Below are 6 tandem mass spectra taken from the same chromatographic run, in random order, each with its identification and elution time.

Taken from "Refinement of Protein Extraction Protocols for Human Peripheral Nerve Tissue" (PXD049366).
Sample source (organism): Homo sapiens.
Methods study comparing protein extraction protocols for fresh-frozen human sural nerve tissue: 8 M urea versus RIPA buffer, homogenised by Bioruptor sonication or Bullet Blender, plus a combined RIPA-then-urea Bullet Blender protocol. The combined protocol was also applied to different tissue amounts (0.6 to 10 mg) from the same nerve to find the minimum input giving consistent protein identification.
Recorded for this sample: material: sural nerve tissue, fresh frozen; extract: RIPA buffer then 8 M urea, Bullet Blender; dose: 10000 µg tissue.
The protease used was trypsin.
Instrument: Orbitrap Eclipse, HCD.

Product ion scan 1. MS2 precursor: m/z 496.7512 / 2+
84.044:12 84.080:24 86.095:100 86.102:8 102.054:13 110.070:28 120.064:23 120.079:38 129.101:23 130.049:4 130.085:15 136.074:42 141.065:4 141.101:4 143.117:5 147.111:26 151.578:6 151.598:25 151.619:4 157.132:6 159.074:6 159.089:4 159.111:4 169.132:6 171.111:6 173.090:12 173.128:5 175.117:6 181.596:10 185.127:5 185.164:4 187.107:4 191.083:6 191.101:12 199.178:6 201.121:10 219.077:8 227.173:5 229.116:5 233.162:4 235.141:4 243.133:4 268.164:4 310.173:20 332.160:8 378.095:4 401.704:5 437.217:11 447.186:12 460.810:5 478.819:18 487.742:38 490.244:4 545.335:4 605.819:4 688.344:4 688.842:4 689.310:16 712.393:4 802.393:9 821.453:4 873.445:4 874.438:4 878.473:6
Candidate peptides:
* M[Oxidation]ALDIEIAT | 99%
Ion assignments: 86.095: imm. L/I, 487.742: precursor-H2O++, 120.064: y1, 689.310: b6, 102.054: y1-H2O, 191.101: y2, 447.186: b4, 84.044: imm. E-H2O, 173.090: y2-H2O, 802.393: b7, 332.160: b3, 219.077: b2, 191.083: a2, 268.164: b3-CH4SO
RT: 106.2 min

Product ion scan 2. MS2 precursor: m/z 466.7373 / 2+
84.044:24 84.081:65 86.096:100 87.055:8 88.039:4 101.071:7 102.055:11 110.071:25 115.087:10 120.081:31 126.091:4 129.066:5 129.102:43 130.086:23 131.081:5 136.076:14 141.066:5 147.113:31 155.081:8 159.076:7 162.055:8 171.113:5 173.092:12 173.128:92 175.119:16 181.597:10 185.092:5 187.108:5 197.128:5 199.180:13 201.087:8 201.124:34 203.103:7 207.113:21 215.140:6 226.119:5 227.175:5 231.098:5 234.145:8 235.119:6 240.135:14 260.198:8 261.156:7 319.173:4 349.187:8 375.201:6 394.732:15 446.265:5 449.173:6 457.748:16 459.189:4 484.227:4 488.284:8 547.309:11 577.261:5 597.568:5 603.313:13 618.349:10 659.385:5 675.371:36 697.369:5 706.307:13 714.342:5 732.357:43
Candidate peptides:
* SLEDLNNK | 99%
Ion assignments: 86.096: imm. L/I, 173.128: a2, 84.081: imm. K-NH3, 732.357: y6, 129.102: y1-H2O, 201.124: b2, 147.113: y1, 84.044: imm. E-H2O, 130.086: y1-NH3, 603.313: y5, 102.055: imm. E, 488.284: y4, 87.055: imm. N, 261.156: y2, 375.201: y3, 714.342: y6-H2O, 88.039: imm. D
RT: 35.7 min

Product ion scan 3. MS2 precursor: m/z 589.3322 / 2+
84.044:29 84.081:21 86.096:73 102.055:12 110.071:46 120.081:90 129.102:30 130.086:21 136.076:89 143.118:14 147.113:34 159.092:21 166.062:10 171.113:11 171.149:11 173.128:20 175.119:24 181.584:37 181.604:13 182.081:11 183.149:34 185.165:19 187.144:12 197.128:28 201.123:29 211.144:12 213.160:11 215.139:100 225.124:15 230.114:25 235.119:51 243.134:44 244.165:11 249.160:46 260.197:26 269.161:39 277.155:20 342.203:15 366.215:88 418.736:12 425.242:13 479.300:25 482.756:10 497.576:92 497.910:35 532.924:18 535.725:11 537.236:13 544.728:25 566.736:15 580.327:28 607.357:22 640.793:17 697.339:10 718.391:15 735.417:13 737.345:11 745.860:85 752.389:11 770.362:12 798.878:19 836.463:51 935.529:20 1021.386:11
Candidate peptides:
* ELVTQQLPHL | 99%
Ion assignments: 215.139: a2, 366.215: y3, 86.096: imm. L/I, 836.463: y7, 110.071: imm. H, 243.134: b2, 269.161: y2, 84.044: imm. E-H2O, 580.327: precursor-H2O++, 479.300: y4, 607.357: y5, 935.529: y8, 718.391: y6-NH3, 225.124: b2-H2O, 342.203: b3, 735.417: y6, 425.242: b4-H2O, 102.055: a1, 418.736: y7++
RT: 90.1 min

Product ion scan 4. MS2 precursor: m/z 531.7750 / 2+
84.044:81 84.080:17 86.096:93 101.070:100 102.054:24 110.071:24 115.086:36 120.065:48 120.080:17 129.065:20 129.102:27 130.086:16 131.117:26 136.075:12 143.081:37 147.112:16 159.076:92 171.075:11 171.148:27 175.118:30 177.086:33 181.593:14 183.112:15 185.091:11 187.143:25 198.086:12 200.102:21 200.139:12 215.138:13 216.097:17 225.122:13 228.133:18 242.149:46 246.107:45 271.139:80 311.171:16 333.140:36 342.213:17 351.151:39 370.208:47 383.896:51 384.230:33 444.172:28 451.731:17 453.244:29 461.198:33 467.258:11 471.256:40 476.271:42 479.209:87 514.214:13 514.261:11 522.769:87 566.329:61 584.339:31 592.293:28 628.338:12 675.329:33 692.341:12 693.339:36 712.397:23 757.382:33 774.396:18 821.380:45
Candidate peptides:
* AAQVTIQSSGT | 99%
Ion assignments: 101.070: imm. Q, 86.096: imm. L/I, 159.076: y2-H2O, 522.769: precursor-H2O++, 479.209: y5, 84.044: imm. Q-NH3, 271.139: b3, 566.329: b6-H2O, 120.065: y1, 370.208: b4, 242.149: int IQ, 246.107: y3-H2O, 471.256: b5, 351.151: y4, 143.081: b2, 115.086: a2, 333.140: y4-H2O, 693.339: y7, 461.198: y5-H2O, 177.086: y2, 675.329: y7-H2O, 584.339: b6, 453.244: b5-H2O, 592.293: y6, 187.143: int TI-CO, 102.054: y1-H2O, 712.397: b7, 200.102: int AQ, 774.396: y8-H2O, 228.133: int QV, 216.097: int QS, 342.213: a4, 215.138: int TI, 200.139: int QV-CO, 198.086: int QS-H2O
RT: 44.7 min

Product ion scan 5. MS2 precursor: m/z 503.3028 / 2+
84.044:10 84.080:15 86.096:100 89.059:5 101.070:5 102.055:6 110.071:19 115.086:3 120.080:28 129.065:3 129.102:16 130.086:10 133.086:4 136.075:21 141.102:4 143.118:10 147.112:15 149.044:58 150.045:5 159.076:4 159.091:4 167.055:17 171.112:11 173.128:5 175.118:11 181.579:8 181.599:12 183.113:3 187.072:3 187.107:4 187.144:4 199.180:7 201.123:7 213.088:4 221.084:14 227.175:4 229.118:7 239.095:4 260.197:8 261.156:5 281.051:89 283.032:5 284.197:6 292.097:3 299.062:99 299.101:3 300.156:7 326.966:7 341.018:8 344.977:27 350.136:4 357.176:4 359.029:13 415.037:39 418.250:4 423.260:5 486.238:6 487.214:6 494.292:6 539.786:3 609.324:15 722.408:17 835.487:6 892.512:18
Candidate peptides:
* LGLLDAYLK | 99%
Ion assignments: 86.096: imm. L/I, 136.075: imm. Y, 892.512: y8, 722.408: y6, 129.102: y1-H2O, 609.324: y5, 84.080: imm. K-NH3, 147.112: y1, 171.112: b2, 130.086: y1-NH3, 143.118: a2, 260.197: y2, 300.156: int LDA, 284.197: b3, 835.487: y7, 494.292: y4, 423.260: y3, 350.136: int DAY, 418.250: y7++
RT: 105.3 min

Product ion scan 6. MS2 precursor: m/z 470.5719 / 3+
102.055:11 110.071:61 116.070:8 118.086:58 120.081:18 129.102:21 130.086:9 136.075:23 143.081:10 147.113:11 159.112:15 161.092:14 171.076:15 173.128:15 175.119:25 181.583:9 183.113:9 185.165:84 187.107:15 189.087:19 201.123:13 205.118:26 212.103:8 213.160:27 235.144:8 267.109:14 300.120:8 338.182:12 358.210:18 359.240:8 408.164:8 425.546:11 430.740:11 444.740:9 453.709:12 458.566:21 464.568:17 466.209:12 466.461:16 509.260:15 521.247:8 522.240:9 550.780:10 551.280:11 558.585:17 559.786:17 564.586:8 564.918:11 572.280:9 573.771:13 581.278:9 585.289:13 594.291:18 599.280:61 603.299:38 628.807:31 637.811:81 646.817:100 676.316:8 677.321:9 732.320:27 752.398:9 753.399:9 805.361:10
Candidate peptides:
* LVSNHSLHETSSV | 99%
Ion assignments: 646.817: b12++, 185.165: a2, 637.811: b12-H2O++, 110.071: imm. H, 599.280: y11++, 118.086: y1, 603.299: b11++, 213.160: b2, 205.118: y2, 189.087: int TS, 594.291: b11-H2O++, 464.568: precursor-H2O+++, 559.786: b10++, 171.076: int TS-H2O, 187.107: y2-H2O, 173.128: int SL-CO, 509.260: b9++, 267.109: int HE, 161.092: int TS-CO, 201.123: int SL, 338.182: int HSL, 551.280: b10-H2O++ isotope, 102.055: imm. E, 550.780: b10-H2O++, 444.740: b8++, 522.240: y5, 183.113: int SL-H2O
RT: 34.6 min